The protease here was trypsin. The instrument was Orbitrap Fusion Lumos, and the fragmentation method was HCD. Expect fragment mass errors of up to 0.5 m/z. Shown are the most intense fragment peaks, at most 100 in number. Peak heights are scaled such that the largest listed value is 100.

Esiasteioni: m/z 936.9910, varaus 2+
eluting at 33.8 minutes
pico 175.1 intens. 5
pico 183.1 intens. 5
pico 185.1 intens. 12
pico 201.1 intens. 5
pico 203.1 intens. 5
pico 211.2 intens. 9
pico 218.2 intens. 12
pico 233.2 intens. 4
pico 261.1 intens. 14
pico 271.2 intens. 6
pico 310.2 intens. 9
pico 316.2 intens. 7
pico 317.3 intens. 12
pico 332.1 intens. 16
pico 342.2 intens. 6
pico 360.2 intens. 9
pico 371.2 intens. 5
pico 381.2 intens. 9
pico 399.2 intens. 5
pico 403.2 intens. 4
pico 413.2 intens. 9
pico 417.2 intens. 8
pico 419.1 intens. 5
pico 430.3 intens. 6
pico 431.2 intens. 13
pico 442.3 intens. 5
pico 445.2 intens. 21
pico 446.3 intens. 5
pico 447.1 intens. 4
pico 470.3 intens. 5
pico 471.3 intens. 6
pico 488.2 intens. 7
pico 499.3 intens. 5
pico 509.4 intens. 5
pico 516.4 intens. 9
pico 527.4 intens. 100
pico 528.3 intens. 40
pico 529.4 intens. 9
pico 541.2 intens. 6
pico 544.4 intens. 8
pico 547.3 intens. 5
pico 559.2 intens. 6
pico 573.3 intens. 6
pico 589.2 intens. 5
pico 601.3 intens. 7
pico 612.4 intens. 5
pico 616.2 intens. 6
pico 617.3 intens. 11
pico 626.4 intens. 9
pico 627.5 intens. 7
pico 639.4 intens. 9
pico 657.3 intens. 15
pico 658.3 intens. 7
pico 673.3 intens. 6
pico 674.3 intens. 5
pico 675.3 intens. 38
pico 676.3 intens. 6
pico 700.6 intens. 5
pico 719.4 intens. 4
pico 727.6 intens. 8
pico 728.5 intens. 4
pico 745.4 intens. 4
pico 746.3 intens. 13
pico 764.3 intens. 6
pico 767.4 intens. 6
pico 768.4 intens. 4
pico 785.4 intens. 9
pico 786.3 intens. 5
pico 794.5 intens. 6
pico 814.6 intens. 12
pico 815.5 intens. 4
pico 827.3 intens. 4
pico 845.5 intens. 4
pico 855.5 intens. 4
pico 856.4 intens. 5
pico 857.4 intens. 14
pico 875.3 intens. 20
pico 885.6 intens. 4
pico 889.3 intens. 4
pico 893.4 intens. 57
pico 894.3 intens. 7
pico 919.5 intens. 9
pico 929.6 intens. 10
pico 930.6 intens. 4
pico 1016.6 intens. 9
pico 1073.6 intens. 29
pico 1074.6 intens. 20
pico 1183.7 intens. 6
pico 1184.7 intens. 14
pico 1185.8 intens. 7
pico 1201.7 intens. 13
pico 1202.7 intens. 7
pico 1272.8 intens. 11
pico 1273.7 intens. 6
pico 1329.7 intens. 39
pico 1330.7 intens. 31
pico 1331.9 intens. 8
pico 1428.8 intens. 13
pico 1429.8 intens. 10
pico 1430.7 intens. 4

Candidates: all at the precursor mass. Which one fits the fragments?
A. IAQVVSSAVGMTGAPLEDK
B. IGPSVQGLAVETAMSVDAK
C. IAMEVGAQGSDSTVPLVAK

IAMEVGAQGSDSTVPLVAK, option C.

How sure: confident, 99%
Fragment matches:
185.1  b2
201.1  y2-17
218.2  y2
316.2  b3
317.3  y3
417.2  a4
430.3  y4
445.2  b4
446.3  b4 isotope
509.4  y5-18
516.4  a5
527.4  y5
528.3  y5 isotope
544.4  b5
573.3  a6
601.3  b6
626.4  y6
727.6  y7
728.5  y7 isotope
814.6  y8
815.5  y8 isotope
857.4  b9
929.6  y9
930.6  y9 isotope
1016.6  y10
1073.6  y11
1074.6  y11 isotope
1183.7  y12-18
1184.7  y12-17
1185.8  y12-17 isotope
1201.7  y12
1202.7  y12 isotope
1272.8  y13
1273.7  y13 isotope
1329.7  y14
1330.7  y14 isotope
1428.8  y15
1429.8  y15 isotope